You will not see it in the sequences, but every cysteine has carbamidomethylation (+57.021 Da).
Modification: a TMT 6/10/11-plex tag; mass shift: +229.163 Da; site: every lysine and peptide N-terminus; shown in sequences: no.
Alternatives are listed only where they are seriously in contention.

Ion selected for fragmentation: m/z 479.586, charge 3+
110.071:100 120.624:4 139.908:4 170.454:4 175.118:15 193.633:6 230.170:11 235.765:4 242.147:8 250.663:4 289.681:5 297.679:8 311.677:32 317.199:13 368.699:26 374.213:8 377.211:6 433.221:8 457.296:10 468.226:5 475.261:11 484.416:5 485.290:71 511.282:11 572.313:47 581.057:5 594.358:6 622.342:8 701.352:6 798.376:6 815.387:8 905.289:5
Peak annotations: [(110.071, "imm H"), (175.118, "y1"), (230.170, "cleaved tag"), (311.677, "b4^2"), (317.199, "b1"), (368.699, "b5^2"), (374.213, "y3"), (433.221, "b6^2"), (457.296, "a3"), (475.261, "y4"), (485.290, "b3"), (572.313, "y5"), (622.342, "b4"), (701.352, "y6"), (798.376, "y7-NH3"), (815.387, "y7")]
Peptide: SPAHNEPTAQR - 0.99
Formula: C57[13C]4H98N19[15N]O20
Matched intensity: 81%
Bonds covered: 8 of 10
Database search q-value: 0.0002

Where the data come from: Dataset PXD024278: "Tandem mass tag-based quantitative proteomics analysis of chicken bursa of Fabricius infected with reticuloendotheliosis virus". The sample material stems from Gallus gallus. Sample details: strain: specific-pathogen-free chicken; material: bursa of Fabricius; fraction: 5. The digesting enzyme was trypsin. Fragmentation: HCD; instrument: Q Exactive Plus.